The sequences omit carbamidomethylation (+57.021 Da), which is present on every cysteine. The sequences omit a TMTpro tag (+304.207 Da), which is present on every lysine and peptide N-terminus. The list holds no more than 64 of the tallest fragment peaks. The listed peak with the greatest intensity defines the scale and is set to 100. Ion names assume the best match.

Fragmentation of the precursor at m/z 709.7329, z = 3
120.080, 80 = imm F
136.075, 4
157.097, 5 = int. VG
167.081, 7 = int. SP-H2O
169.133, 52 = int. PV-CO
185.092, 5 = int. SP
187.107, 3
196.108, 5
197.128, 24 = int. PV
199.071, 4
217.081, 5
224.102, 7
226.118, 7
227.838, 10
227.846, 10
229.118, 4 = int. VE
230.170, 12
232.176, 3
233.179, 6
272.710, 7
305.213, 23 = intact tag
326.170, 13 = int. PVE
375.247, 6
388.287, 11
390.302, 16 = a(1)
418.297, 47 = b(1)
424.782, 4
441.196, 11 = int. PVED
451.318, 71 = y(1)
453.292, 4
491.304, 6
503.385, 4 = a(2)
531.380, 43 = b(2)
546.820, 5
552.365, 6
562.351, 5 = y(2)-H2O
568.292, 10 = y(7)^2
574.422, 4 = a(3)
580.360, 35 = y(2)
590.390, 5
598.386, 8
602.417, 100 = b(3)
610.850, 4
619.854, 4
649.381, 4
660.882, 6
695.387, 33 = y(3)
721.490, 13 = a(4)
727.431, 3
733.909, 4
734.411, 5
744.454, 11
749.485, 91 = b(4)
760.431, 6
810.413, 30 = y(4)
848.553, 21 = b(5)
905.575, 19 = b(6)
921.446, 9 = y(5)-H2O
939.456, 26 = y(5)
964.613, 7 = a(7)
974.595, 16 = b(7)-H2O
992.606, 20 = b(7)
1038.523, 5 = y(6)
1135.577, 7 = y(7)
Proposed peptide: IIAFVGSPVEDN[Deamidated]EK, firm
Molecular formula: C84[13C]14H157N17[15N]4O30
Mass error: +0.6 ppm
Intensity explained: 82%
Cleavages seen: 13 of 13
Protein: 26S proteasome non-ATPase regulatory subunit 4 (PSMD4, P55036)
Residues: 109-122
Taxon: Homo sapiens

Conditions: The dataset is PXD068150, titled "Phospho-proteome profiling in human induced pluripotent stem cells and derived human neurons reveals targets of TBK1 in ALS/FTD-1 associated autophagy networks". Sampled organism(s): Homo sapiens. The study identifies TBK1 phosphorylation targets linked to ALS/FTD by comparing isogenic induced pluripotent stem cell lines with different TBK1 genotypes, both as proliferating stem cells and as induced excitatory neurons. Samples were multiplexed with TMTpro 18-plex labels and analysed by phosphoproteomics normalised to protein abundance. Experimental condition: method: TMTpro 18-plex, Orbitrap HCD MS2. The protein sample was treated with trypsin for digestion. Note that fragmentation was by HCD.